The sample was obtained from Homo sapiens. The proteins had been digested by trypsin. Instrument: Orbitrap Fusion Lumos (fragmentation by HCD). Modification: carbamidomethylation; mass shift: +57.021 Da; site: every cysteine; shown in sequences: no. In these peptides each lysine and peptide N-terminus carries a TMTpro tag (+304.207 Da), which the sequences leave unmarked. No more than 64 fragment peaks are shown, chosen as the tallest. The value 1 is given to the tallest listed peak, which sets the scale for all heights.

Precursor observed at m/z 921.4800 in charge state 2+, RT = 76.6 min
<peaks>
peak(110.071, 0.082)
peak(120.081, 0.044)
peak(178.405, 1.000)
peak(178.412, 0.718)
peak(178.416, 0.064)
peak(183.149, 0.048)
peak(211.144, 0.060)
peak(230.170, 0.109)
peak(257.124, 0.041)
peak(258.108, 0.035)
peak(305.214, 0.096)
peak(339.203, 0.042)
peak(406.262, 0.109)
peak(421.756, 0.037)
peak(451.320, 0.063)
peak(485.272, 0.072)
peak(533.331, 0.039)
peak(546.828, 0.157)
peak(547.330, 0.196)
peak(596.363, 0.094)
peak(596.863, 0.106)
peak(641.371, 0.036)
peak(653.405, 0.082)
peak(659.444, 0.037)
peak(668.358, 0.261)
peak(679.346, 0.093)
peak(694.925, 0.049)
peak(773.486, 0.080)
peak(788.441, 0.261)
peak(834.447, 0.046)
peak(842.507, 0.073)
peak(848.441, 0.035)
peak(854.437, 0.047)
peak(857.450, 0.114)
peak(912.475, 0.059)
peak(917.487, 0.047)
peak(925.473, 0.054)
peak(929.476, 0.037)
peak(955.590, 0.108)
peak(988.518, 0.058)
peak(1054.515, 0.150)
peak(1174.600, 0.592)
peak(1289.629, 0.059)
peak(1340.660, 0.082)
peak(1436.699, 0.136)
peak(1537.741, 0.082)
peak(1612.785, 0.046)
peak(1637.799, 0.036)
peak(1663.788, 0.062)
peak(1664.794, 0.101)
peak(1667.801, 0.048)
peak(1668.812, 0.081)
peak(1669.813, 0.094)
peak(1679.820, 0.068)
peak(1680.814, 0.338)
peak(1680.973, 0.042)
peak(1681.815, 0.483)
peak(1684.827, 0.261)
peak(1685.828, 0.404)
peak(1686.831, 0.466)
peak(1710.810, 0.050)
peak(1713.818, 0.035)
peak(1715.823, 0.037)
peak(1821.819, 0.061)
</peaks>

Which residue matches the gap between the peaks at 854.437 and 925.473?
Gap: 71.036 | Match: alanine (A) | Residue mass: 71.037

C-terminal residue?
Glutamine (Q)

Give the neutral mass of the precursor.
1840.945 Da = 2 × (m/z − 1.00728).

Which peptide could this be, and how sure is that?
TFDWAEFRPIQQ - confident, 99%

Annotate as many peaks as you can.
120.081 (imm F) | 257.124 (y2-H2O) | 258.108 (y2-NH3) | 305.214 (tag ion) | 339.203 (int PIQ) | 406.262 (b1) | 485.272 (y4) | 641.371 (y5) | 668.358 (b3) | 679.346 (b8²⁺) | 788.441 (y6) | 848.441 (b11²⁺) | 854.437 (b4) | 912.475 (precursor-H2O²⁺) | 917.487 (y7) | 925.473 (b5) | 988.518 (y8) | 1054.515 (b6) | 1174.600 (y9) | 1289.629 (y10) | 1340.660 (b8-NH3) | 1436.699 (y11)

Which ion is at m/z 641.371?
For m/z 641.371, the assignment is y5: the last 5 residues (RPIQQ), charge 1+.

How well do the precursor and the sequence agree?
Theoretical m/z = 921.4789, thus error = +1.2 ppm.

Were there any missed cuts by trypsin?
Missed sites: 0.

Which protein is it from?
Myosin phosphatase Rho-interacting protein (MPRIP, Q6WCQ1), residues 542 to 553.